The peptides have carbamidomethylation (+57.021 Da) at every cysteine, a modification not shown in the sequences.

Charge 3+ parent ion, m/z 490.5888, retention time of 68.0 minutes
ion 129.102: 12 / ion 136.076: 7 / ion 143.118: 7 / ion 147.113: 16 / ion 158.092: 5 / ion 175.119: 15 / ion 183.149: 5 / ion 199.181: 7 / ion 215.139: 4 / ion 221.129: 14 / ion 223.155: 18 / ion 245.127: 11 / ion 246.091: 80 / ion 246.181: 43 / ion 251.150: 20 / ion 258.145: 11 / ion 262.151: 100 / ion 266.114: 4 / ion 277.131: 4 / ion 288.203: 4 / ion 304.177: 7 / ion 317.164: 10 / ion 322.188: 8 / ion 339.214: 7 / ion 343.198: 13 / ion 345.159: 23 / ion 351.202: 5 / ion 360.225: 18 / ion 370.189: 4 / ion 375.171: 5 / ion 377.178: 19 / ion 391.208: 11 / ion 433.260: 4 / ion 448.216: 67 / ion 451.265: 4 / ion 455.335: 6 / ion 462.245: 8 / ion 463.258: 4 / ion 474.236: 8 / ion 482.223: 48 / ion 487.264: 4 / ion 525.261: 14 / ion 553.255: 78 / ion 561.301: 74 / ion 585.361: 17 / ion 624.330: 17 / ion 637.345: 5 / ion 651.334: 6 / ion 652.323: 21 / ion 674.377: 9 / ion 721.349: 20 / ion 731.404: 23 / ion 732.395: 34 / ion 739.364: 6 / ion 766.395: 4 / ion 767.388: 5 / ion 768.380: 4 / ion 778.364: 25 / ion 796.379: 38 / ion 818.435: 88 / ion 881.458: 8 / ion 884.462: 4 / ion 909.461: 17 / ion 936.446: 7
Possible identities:
* HIACAVSGLIADSR (very strong)
Modified residues: only the fixed ones
Calculated monoisotopic mass: 1468.7456 Da
Error: -0.7 ppm
Intensity explained: 66%
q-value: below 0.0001
Matched peaks:
ion 129.102: 12 <?> / ion 136.076: 7 <?> / ion 143.118: 7 <?> / ion 147.113: 16 <?> / ion 158.092: 5 <y1-NH3+> / ion 175.119: 15 <y1+> / ion 183.149: 5 <?> / ion 199.181: 7 <?> / ion 215.139: 4 <?> / ion 221.129: 14 <?> / ion 223.155: 18 <a2+> / ion 245.127: 11 <y2-NH3+> / ion 246.091: 80 <?> / ion 246.181: 43 <?> / ion 251.150: 20 <b2+> / ion 258.145: 11 <AVS internal> / ion 262.151: 100 <y2+> / ion 266.114: 4 <?> / ion 277.131: 4 <b5++> / ion 288.203: 4 <?> / ion 304.177: 7 <b3-H2O+> / ion 317.164: 10 <?> / ion 322.188: 8 <b3+> / ion 339.214: 7 <?> / ion 343.198: 13 <?> / ion 345.159: 23 <IAC internal> / ion 351.202: 5 <?> / ion 360.225: 18 <?> / ion 370.189: 4 <?> / ion 375.171: 5 <?> / ion 377.178: 19 <y3+> / ion 391.208: 11 <?> / ion 433.260: 4 <?> / ion 448.216: 67 <y4+> / ion 451.265: 4 <?> / ion 455.335: 6 <?> / ion 462.245: 8 <?> / ion 463.258: 4 <?> / ion 474.236: 8 <?> / ion 482.223: 48 <b4+> / ion 487.264: 4 <?> / ion 525.261: 14 <a5+> / ion 553.255: 78 <b5+> / ion 561.301: 74 <y5+> / ion 585.361: 17 <?> / ion 624.330: 17 <a6+> / ion 637.345: 5 <?> / ion 651.334: 6 <?> / ion 652.323: 21 <b6+> / ion 674.377: 9 <y6+> / ion 721.349: 20 <b7-H2O+> / ion 731.404: 23 <y7+> / ion 732.395: 34 <?> / ion 739.364: 6 <b7+> / ion 766.395: 4 <?> / ion 767.388: 5 <?> / ion 768.380: 4 <a8+> / ion 778.364: 25 <b8-H2O+> / ion 796.379: 38 <b8+> / ion 818.435: 88 <y8+> / ion 881.458: 8 <?> / ion 884.462: 4 <?> / ion 909.461: 17 <b9+> / ion 936.446: 7 <?>

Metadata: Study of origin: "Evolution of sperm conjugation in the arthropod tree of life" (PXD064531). Sample details: organism: Cuerna striata; material: spermatostyles (pooled from several males); extract: SDS-PAGE gel slice, in-gel tryptic digest; fraction: gel slice 4. The proteins underwent trypsin digestion. Note that the instrument was Orbitrap Fusion Lumos.